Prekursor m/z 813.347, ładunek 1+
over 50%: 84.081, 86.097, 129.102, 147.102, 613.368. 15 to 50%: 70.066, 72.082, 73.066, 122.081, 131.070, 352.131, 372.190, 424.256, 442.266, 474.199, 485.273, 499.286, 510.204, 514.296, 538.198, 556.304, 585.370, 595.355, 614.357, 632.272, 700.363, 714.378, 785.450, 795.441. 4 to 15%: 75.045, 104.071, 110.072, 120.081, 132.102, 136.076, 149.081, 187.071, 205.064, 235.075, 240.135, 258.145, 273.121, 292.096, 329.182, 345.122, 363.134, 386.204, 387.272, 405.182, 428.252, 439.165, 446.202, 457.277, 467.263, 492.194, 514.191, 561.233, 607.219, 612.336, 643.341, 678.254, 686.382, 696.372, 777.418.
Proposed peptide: GEFGM(+15.99)SAV
How sure: 90%
Elemental formula: C34H52N8O13S | Calculated mass: 812.3375 Da | Cleavages seen: 2 of 7 | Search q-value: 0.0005 | Protein: Interferon regulatory factor 4 (IRF4, Q15306) | Position in protein: 10-17 | Organism: Homo sapiens | Precursor neutral mass: 812.340 Da
What each peak is:
72.082 → Imm-V
120.081 → Imm-F
187.071 → b2
258.145 → y3-H2O
405.182 → y4-H2O
474.199 → b5-CH4SO
510.204 → a5
538.198 → b5
561.233 → b6-CH4SO
607.219 → b6-H2O
632.272 → b7-CH4SO
678.254 → b7-H2O

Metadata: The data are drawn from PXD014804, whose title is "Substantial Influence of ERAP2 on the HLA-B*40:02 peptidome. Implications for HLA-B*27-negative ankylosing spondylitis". Sample organism: Homo sapiens. The sample: strain: HMy2.C1R transfected with HLA-B*40:02; material: B lymphoblastoid cells; extract: HLA class I-bound peptides (W6/32 immunoaffinity, acid elution). No protease was used to prepare these peptides. Recorded with HCD fragmentation (instrument: Q Exactive).